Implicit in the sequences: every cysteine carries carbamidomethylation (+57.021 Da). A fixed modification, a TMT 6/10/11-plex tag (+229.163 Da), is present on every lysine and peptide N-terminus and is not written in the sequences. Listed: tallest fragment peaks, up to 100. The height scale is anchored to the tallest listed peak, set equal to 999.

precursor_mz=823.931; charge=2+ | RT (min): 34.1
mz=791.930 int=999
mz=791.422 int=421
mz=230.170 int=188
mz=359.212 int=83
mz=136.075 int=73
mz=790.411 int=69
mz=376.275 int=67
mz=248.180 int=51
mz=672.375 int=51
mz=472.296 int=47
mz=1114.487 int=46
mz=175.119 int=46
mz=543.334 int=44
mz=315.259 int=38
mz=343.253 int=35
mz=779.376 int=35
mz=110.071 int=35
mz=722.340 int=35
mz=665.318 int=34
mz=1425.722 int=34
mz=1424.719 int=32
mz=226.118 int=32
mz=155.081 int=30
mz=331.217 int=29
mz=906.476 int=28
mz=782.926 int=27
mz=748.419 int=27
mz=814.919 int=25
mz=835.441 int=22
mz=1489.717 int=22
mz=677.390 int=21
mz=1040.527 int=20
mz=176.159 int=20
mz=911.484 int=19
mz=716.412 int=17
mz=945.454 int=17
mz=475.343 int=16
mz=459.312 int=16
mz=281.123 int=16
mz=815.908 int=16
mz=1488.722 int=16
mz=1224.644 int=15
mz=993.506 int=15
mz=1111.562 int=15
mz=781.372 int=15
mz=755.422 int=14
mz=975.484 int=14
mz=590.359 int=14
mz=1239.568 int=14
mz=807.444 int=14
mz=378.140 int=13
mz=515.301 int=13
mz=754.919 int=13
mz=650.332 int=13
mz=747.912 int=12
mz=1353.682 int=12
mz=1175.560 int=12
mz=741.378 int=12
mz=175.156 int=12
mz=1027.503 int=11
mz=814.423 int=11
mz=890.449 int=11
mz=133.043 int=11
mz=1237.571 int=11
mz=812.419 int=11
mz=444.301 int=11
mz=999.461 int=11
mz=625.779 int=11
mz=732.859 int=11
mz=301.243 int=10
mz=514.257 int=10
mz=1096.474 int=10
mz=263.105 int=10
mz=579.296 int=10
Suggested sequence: ELAEYASM(+15.99)MK (about even, 55%) / ELAEYASMM(+15.99)K (about even, 40%)
The peaks do not settle the modification site.
From protein: PpiC domain-containing protein (DQK91_06705, A0A6P1ZII6) | Taxon: Oceanidesulfovibrio marinus | Measured neutral mass: 1645.847 Da
Ion assignments under the best match:
ion	m/z
imm Y	136.075
cleaved tag	230.170
a(1)	331.217
b(1)	359.212
y(1)	376.275
a(2)	444.301
b(2)	472.296
b(3)	543.334
b(4)	672.375
y(4)	741.378
y(5)-CH4SO	748.419
precursor-CH4SO++	791.930
a(5)	807.444
y(5)	812.419
precursor-H2O++	814.919
b(5)	835.441
b(6)	906.476
y(6)-CH4SO	911.484
y(6)	975.484
b(7)	993.506
y(7)-CH4SO	1040.527
y(8)-CH4SO	1111.562
y(8)	1175.560
y(9)-CH4SO	1224.644

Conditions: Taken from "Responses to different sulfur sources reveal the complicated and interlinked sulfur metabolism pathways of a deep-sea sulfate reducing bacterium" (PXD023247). Species of origin: Oceanidesulfovibrio marinus. Sample details: run type: fraction series; strain: CS1; material: cells. Proteins were proteolysed with trypsin. Instrument = Q Exactive Plus; fragmentation = HCD.